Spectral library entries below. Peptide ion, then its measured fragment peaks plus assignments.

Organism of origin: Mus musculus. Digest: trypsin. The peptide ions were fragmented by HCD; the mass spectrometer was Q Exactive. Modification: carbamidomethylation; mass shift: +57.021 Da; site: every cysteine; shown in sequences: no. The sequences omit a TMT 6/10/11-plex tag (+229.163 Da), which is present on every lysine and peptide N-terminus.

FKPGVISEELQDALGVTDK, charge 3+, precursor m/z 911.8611
1083.643 → 11
1047.586 → 15 y8
978.437 → 14
970.558 → 27
969.555 → 24
937.027 → 13 b13++
932.561 → 18 y7
901.507 → 64 b12++
861.523 → 26 y6
843.994 → 17 b11++
841.498 → 15
779.964 → 29 b10++
748.439 → 68 y5
734.495 → 25 b2
723.423 → 91 b9++
712.454 → 26
709.424 → 21
691.418 → 14 y4
658.901 → 41 b8++
594.380 → 18 b7++
592.350 → 42 y3
584.396 → 21
550.865 → 30 b6++
494.322 → 29 b5++
491.302 → 20 y2
480.325 → 20
471.312 → 28
376.275 → 83 y1
343.254 → 16
288.203 → 20
258.108 → 14
248.180 → 14
242.150 → 16 int(LQ)
230.170 → 100 tag ion
201.087 → 12
175.119 → 28
136.075 → 20
120.081 → 22 imm(F)
102.055 → 19 imm(E)
101.071 → 24 imm(Q)
Confidence: almost certain, 99%